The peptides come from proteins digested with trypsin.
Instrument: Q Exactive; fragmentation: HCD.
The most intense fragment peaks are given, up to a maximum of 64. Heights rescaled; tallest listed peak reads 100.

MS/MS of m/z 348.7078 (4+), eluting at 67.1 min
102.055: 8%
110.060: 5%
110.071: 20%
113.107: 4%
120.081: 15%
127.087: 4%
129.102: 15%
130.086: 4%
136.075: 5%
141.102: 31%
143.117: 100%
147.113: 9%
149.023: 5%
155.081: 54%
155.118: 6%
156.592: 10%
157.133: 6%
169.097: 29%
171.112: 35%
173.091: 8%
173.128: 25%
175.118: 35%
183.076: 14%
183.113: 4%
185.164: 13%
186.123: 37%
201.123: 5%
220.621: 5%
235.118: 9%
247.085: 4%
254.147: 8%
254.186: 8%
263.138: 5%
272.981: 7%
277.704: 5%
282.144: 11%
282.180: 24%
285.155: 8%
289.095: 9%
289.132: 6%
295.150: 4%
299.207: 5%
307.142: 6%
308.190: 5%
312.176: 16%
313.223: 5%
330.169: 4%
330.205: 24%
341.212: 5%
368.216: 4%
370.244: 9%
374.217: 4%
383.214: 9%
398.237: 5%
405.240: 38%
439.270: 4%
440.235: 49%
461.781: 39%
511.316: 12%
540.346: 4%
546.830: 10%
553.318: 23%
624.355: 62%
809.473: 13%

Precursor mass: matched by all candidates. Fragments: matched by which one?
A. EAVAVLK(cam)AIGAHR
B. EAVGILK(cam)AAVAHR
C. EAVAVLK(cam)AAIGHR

It's A: EAVAVLK(cam)AIGAHR. Count the b and y ions that match: 15 for A, 11 for B and 12 for C.

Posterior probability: 0.90
Marked peaks: 102.06 -> a1, 110.07 -> H immonium, 143.12 -> internal AV-CO, 156.59 -> y2^2, 171.11 -> internal AV, 173.09 -> a2, 175.12 -> y1, 183.08 -> b2-H2O, 220.62 -> y4^2, 282.14 -> b3-H2O, 295.15 -> y2-NH3, 299.21 -> internal LK(cam), 308.19 -> y8^3, 312.18 -> y2, 341.21 -> y9^3, 370.24 -> internal LK(cam)A, 383.21 -> y3, 405.24 -> y7^2, 440.24 -> y4, 461.78 -> y8^2, 511.32 -> y9^2, 546.83 -> y10^2, 553.32 -> y5, 624.36 -> y6, 809.47 -> y7